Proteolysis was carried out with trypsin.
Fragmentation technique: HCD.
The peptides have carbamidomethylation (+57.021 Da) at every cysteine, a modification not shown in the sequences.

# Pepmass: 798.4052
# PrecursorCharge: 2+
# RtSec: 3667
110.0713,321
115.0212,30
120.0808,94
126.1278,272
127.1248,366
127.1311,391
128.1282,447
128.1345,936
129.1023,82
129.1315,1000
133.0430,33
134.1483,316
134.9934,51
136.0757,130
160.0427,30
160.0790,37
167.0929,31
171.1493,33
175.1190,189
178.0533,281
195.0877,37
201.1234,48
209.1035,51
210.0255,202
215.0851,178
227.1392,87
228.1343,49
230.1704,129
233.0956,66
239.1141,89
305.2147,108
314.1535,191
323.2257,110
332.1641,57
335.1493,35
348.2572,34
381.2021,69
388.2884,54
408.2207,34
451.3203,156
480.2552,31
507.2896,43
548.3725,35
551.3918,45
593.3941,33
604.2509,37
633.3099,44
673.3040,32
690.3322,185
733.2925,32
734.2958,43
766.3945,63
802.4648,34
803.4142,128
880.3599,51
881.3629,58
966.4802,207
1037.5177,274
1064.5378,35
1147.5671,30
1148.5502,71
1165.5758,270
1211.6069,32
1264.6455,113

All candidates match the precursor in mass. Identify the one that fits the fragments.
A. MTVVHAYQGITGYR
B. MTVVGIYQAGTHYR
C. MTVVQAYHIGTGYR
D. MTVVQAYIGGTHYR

Candidate D. Matches among the b and y ions: 5 for A, 6 for B, 8 for C and 10 for D.

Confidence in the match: confident, 99%
Assignments: 110.0713 = imm. H; 136.0757 = imm. Y; 175.1190 = y1; 215.0851 = b2-H2O; 228.1343 = internal IGG; 233.0956 = b2; 314.1535 = b3-H2O; 332.1641 = b3; 633.3099 = y5; 673.3040 = y6-NH3; 690.3322 = y6; 803.4142 = y7; 966.4802 = y8; 1037.5177 = y9; 1147.5671 = y10-H2O; 1148.5502 = y10-NH3; 1165.5758 = y10; 1264.6455 = y11